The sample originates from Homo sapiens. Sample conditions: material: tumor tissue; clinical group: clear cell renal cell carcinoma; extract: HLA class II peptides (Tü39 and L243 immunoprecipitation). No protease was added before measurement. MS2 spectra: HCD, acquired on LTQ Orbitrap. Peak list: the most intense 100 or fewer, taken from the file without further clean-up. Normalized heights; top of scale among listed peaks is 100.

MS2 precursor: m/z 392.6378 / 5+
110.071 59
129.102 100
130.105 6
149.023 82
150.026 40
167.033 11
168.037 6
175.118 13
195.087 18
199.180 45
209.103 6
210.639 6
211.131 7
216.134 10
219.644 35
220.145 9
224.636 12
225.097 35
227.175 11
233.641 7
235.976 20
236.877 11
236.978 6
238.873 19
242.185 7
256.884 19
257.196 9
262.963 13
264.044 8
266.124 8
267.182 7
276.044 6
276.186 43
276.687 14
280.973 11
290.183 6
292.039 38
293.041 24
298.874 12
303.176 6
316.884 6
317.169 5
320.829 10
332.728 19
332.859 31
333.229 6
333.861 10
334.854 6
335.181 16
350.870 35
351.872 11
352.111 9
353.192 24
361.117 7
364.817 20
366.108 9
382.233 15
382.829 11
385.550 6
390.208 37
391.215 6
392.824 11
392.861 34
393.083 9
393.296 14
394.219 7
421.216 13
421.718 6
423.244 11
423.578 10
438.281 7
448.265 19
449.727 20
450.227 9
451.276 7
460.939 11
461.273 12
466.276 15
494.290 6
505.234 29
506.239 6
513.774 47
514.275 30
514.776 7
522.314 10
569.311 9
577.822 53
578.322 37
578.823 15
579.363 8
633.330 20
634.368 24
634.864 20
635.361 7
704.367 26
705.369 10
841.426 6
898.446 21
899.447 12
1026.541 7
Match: HSKIIIIKKGHAKDSQR, 99%
Modifications: none | Chemical formula: C86H151N29O23 | Monoisotopic mass: 1958.1538 Da | Explained intensity: 51% | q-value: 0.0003 | Species: Homo sapiens | Observed mass: 1958.153 Da | Residues the ladder does not order: H1-S2
Annotation:
imm(H): 110.071
y10^2: 577.822
y9^2: 513.774
int. II-CO: 199.180
y3: 390.208
y10^2 13C: 578.322
b2: 225.097
y9^2 13C: 514.275
y4: 505.234
y6: 704.367
b3: 353.192
y11^2: 634.368
y8: 898.446
y11^2 13C: 634.864
y8^2: 449.727
y5: 633.330
b4-H2O: 448.265
int. GH: 195.087
b3-H2O: 335.181
y10^2 13C2: 578.823
b4: 466.276
y7^2: 421.216
y1: 175.118
b4-H2O^2: 224.636
y12^3 13C: 461.273
y8 13C: 899.447
y11^3: 423.244
y12^3: 460.939
int. II: 227.175
int. SK: 216.134
y6 13C: 705.369
y11^3 13C: 423.578
y8^2 13C: 450.227
y10-NH3^2: 569.311
int. KK: 257.196
b5: 579.363
int. GHA: 266.124
y11^2 13C2: 635.361
int. KGHA: 394.219
y9^2 13C2: 514.776
int. KKGH: 451.276
a4: 438.281
b4^2: 233.641
y9: 1026.541
int. KI: 242.185
y7: 841.426
y4 13C: 506.239
y10^3: 385.550
b5^2: 290.183
int. HA: 209.103
y7^2 13C: 421.718
y2: 303.176
y3 13C: 391.215
y5^2: 317.169